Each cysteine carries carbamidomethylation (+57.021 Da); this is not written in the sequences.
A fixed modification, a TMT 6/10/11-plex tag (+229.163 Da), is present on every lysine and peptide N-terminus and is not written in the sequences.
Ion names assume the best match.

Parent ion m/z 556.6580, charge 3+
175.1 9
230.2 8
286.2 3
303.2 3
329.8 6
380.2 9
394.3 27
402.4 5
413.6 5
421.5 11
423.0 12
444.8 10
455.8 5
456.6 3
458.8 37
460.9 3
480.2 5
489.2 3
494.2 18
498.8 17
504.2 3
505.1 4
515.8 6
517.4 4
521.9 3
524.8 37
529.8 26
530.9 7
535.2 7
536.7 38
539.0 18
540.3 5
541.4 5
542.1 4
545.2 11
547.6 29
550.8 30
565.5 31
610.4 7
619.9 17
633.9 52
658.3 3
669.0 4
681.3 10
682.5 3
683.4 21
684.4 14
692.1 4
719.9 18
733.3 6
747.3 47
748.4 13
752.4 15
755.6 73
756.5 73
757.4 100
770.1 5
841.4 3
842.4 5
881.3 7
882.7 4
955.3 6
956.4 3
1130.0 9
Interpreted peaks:
y1	175.1
y2-NH3	286.2
y2	303.2
b2²⁺	329.8
b3²⁺	394.3
y3	402.4
b8³⁺	423.0
b4²⁺	458.8
b5²⁺	494.2
b10³⁺	498.8
b6²⁺	529.8
parent-H2O³⁺	550.8
b7²⁺	565.5
y5	610.4
b8²⁺	633.9
y6	681.3
y6+i	682.5
b9²⁺	683.4
b10²⁺	747.3
y7	752.4
y8	881.3
Best hit: AKEEAAAHVQR - very high
Mods: only the fixed ones
Elemental formula: C66[13C]8H124N20[15N]2O21
Precursor error: +0.1 ppm
Matched intensity: 39%
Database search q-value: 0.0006
Protein: DUF4549 domain-containing protein (PAPYR_9468, A0ABQ8UAY0)
Location: 667-677
Stretches of unproven order: A1-K2

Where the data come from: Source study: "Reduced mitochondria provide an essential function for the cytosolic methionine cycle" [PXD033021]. The sample originates from Paratrimastix pyriformis. The digest was prepared with trypsin. These are CID spectra acquired on Orbitrap Fusion. Low-resolution MS/MS; allow 0.5 m/z on fragment masses.